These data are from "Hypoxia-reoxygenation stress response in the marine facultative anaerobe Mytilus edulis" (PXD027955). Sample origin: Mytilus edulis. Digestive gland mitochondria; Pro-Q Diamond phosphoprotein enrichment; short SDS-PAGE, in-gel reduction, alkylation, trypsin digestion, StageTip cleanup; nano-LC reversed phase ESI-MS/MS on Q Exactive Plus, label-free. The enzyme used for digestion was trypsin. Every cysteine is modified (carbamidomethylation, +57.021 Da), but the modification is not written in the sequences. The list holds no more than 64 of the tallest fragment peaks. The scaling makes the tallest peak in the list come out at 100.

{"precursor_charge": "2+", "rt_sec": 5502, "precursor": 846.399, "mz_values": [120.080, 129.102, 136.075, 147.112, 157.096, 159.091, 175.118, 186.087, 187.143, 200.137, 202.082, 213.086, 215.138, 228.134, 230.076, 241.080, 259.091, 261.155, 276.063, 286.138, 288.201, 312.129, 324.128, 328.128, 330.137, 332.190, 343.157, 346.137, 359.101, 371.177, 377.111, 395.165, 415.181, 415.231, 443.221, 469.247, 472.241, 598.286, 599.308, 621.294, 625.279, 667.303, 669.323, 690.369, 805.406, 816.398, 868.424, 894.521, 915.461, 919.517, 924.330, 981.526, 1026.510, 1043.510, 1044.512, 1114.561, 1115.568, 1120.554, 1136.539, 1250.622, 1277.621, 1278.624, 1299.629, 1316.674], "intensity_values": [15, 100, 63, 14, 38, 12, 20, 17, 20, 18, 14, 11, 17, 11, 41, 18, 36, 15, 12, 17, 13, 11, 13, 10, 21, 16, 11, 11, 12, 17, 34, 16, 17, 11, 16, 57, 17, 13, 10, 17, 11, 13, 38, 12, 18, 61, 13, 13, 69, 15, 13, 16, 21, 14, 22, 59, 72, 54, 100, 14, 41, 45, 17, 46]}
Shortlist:
  GVEEYAQVFAEHANK (90%)
PTMs: none
Fragment annotation: 120.080 (immonium F), 129.102 (a2), 136.075 (immonium Y), 147.112 (y1), 157.096 (b2), 186.087 (internal-AN), 200.137 (internal-QV-CO), 228.134 (internal-QV), 241.080 (internal-EE-H2O), 259.091 (internal-EE), 261.155 (y2), 286.138 (b3), 332.190 (y3), 415.181 (b4), 469.247 (y4), 598.286 (y5), 669.323 (y6), 816.398 (y7), 915.461 (y8), 1026.510 (y9-NH3), 1043.510 (y9), 1114.561 (y10), 1115.568 (y10 isotope), 1277.621 (y11), 1278.624 (y11 isotope)